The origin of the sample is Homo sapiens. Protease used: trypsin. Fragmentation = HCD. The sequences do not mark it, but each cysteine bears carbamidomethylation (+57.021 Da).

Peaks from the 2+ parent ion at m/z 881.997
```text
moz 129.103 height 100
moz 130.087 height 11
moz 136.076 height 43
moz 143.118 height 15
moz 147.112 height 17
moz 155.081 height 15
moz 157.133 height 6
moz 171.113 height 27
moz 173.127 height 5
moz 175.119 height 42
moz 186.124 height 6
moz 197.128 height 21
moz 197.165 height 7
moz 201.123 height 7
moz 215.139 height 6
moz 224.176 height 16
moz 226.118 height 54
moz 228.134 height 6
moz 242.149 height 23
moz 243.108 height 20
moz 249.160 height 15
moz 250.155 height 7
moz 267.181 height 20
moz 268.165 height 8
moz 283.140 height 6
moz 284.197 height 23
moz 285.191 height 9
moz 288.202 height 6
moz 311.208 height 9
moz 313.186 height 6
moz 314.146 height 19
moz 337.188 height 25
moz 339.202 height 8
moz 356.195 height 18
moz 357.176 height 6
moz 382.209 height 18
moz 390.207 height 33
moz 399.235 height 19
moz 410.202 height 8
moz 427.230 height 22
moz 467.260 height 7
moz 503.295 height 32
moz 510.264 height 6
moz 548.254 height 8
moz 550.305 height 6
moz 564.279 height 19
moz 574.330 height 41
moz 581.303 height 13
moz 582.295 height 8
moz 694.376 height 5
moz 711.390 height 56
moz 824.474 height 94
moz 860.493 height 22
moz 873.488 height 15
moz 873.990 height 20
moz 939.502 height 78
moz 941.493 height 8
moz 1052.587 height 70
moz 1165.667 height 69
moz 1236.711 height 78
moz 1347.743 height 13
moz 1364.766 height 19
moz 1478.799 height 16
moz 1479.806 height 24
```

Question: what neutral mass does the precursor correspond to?
Multiplying (m/z − 1.00728) by 2 gives a neutral mass of 1761.979 Da.

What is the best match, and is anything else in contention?
(carb)-KLNQALLDLHALGSAR, 99%

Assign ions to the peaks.
int LG-CO (143.118), int LG (171.113), y1 (175.119), int LN (228.134), int ALG (242.149), int NQ (243.108), b2-H2O (267.181), b2-NH3 (268.165), b2 (285.191), int QAL (313.186), int NQA (314.146), int LNQ (356.195), b3-NH3 (382.209), y4 (390.207), b3 (399.235), int LNQA (427.230), y5 (503.295), b4-NH3 (510.264), y6 (574.330), b5-NH3 (581.303), y7 (711.390), y8 (824.474), p-NH3++ (873.488), p-NH3++ iso1 (873.990), y9 (939.502), y10 (1052.587), y11 (1165.667), y12 (1236.711), y13-NH3 (1347.743), y13 (1364.766), y14 (1478.799), y14 iso1 (1479.806)

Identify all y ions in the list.
y1, y4, y5, y6, y7, y8, y9, y10, y11, y12, y13 and y14.